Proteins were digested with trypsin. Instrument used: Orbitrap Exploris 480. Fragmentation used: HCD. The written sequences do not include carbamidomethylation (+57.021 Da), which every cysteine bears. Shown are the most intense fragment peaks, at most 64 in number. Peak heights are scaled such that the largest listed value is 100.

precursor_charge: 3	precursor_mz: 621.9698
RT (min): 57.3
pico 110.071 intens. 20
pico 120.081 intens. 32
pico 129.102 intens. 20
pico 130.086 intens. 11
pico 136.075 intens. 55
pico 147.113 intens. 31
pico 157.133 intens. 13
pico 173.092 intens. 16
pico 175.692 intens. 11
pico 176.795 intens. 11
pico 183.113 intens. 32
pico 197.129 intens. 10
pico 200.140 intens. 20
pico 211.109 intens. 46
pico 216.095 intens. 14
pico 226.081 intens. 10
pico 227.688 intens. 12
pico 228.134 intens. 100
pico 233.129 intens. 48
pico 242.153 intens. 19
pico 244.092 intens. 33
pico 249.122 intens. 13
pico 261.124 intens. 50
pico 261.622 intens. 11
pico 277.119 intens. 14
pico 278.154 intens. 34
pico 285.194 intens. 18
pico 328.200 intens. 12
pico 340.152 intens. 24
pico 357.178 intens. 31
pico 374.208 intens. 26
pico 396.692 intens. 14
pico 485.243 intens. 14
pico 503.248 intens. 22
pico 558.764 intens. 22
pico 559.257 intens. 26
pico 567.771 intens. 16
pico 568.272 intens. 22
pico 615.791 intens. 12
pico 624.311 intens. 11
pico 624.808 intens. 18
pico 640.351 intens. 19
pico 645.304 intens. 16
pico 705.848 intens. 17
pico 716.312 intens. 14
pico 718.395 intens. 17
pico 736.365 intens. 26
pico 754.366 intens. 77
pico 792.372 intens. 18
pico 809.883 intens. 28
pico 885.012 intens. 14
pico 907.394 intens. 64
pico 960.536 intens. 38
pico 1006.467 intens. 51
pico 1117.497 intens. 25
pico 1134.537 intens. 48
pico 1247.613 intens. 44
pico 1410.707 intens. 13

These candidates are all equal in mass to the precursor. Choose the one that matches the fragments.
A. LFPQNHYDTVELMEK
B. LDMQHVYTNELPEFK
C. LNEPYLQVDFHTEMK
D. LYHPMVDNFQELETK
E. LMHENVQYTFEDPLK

Answer: C

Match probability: 99%
Peaks accounted for: imm. H = 110.071 | imm. F = 120.081 | y1-H2O+ = 129.102 | y1-NH3+ = 130.086 | imm. Y = 136.075 | y1+ = 147.113 | a2+ = 200.140 | b2-NH3+ = 211.109 | internal NE-H2O = 226.081 | b2+ = 228.134 | internal LQ = 242.153 | internal NE = 244.092 | y2-NH3+ = 261.124 | y2+ = 278.154 | b3-NH3+ = 340.152 | b3+ = 357.178 | internal PYL = 374.208 | y6++ = 396.692 | y12+++ = 503.248 | y9-H2O++ = 558.764 | y9-NH3++ = 559.257 | y9++ = 567.771 | y9++ isotope = 568.272 | y10-NH3++ = 615.791 | y10++ = 624.311 | y5+ = 645.304 | y11++ = 705.848 | y12++ = 754.366 | y6+ = 792.372 | y13-H2O++ = 809.883 | y7+ = 907.394 | y8+ = 1006.467 | y9-NH3+ = 1117.497 | y9+ = 1134.537 | y10+ = 1247.613